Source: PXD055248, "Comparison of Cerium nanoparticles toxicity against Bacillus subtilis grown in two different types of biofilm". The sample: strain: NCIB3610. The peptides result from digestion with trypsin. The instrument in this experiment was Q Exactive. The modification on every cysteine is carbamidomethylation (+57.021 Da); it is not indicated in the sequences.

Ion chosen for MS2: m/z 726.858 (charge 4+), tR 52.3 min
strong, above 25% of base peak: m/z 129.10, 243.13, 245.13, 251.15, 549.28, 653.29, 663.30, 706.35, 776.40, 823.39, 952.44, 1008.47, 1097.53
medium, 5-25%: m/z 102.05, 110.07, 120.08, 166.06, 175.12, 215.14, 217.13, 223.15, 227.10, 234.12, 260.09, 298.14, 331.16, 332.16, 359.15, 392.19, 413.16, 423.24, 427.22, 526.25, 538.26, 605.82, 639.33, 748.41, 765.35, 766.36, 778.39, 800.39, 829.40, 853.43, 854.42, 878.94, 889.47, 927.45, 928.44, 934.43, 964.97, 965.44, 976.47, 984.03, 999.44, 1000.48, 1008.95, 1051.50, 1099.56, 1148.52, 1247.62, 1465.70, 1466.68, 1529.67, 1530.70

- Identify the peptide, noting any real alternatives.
  LHPEADLISGDVKPFSM[Oxidation]VEGLDDTFR [high]

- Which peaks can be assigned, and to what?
  y1 at 175.12, y3 at 423.24, y4 at 538.26, y5 at 653.29, y6 at 766.36, y7 at 823.39, y8 at 952.44, y9 at 1051.50, y9^2 at 526.25, y13 at 1529.67, y13^2 at 765.35, y14^2 at 829.40, y15^2 at 878.94, y17^2 at 964.97, y18^2 at 1008.47, b2 at 251.15, b6 at 663.30, b6^2 at 332.16, b7 at 776.40, b8 at 889.47, b12 at 1247.62, b17^2 at 927.45, y8-H2O at 934.43, y18-CH4SO^2 at 976.47, a2 at 223.15, int. PF-CO at 217.13, int. PE at 227.10, int. PF at 245.13, int. SGD at 260.09, int. PEA at 298.14, int. SGDV at 359.15, int. PEADLI at 639.33, Imm-E at 102.05, Imm-H at 110.07, Imm-F at 120.08

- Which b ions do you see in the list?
  b2, b6, b7, b8, b12 and b17.